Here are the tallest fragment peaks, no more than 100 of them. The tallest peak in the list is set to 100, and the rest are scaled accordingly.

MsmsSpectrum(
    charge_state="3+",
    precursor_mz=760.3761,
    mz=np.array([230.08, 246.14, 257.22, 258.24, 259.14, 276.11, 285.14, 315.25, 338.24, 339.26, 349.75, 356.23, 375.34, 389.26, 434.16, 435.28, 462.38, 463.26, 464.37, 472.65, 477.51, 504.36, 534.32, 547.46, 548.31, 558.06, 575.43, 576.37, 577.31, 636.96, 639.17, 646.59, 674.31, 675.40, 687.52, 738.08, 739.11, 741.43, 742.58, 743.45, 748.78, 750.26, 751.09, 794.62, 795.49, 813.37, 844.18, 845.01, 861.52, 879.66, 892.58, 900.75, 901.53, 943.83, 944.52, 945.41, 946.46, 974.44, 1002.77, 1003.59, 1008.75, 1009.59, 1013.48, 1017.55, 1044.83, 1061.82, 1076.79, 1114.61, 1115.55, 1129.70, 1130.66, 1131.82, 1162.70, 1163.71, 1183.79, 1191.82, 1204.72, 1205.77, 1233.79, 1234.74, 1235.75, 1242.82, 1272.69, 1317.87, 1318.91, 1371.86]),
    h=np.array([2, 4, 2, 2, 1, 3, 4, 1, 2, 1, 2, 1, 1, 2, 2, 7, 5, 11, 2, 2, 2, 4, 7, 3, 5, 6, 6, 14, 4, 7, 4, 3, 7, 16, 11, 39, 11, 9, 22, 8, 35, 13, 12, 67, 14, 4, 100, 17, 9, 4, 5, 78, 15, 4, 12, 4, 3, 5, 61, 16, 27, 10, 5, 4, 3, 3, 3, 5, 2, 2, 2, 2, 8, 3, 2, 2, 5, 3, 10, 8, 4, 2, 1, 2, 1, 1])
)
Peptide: QFGFIVLTTSAGIMDH(cam)EEAR
Confidence: 55%
Next best: QFGFIVLTTSAGIMDHE(cam)EAR - 15%; QFGFIVLTTSAGIMD(cam)HEEAR - 10%; QFGFIVLTTSAGIMDHEE(cam)AR - 5%
These differ only in where the modification sits.
Protein: Small ribosomal subunit protein uS8 (RPS15A, P62244); Precursor neutral mass: 2278.106 Da
Ions assigned (first sequence): 246.14 is y2, 276.11 is b2, 349.75 is y5++, 463.26 is b4-NH3, 464.37 is b4-NH3 13C, 576.37 is b5-NH3, 577.31 is b5-NH3 13C, 636.96 is y11++, 674.31 is b6-H2O, 675.40 is b6-NH3, 687.52 is y12++, 738.08 is y13++, 794.62 is y14++, 813.37 is y6, 844.18 is y15++, 900.75 is y16++, 944.52 is y7, 945.41 is y7 13C, 1002.77 is y18++, 1008.75 is b18-H2O++, 1017.55 is b18++, 1114.61 is y9, 1115.55 is y9 13C

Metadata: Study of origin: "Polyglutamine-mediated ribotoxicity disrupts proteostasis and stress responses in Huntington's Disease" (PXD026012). The study covers Homo sapiens and Mus musculus. Proteins were proteolysed with trypsin. The fragment scans are low resolution (about ±0.5 m/z).